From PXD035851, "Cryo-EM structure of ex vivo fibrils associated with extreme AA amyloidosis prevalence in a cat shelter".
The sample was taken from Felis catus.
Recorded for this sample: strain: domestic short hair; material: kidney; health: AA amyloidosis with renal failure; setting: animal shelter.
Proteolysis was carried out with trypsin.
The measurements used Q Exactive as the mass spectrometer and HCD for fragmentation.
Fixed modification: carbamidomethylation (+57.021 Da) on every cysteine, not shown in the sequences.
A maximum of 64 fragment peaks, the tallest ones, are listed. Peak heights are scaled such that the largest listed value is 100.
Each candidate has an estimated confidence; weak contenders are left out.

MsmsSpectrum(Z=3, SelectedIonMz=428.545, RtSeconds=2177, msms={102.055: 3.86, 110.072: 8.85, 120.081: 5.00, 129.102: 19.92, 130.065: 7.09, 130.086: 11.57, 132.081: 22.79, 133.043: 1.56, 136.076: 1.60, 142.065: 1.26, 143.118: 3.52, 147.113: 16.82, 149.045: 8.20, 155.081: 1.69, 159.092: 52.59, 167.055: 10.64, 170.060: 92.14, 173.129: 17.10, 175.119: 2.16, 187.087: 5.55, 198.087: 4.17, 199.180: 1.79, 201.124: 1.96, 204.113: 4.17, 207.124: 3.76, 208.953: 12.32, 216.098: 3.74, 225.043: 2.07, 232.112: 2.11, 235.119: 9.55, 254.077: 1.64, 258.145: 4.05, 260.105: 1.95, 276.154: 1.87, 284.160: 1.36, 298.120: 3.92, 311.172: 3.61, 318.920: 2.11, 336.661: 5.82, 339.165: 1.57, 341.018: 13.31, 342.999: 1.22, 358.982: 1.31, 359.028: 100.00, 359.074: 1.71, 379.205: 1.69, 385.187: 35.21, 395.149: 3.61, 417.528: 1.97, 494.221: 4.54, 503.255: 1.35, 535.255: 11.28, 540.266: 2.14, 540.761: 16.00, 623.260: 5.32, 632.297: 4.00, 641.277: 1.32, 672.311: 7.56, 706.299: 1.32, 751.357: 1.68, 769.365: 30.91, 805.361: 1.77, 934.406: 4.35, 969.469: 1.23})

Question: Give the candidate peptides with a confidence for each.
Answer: WQSIPHCVEK
Assignment confidence: firm, 99%
Alternative assignments: none

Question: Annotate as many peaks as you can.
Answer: immonium E at 102.055, immonium H at 110.072, y_1-H2O at 129.102, y_1-NH3 at 130.086, immonium C(cam) at 133.043, y_1 at 147.113, immonium W at 159.092, y_2-H2O at 258.145, y_2 at 276.154, b_2-NH3 at 298.120, y_5++ at 336.661, y_6++ at 385.187, internal-PHC at 395.149, internal-PHCV at 494.221, y_4 at 535.255, y_9-H2O++ at 540.266, y_9-NH3++ at 540.761, internal-PHCVE at 623.260, y_5 at 672.311, y_6-H2O at 751.357, y_6 at 769.365

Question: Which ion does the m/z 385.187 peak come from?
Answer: The peak at m/z 385.187 is assigned to y_6++, which represents the last 6 residues (PHCVEK), charge 2+.

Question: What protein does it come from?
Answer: Sushi domain-containing protein (CFH, A0ABI7ZF47), residues 857 to 866.

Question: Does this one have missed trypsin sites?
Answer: The peptide contains none.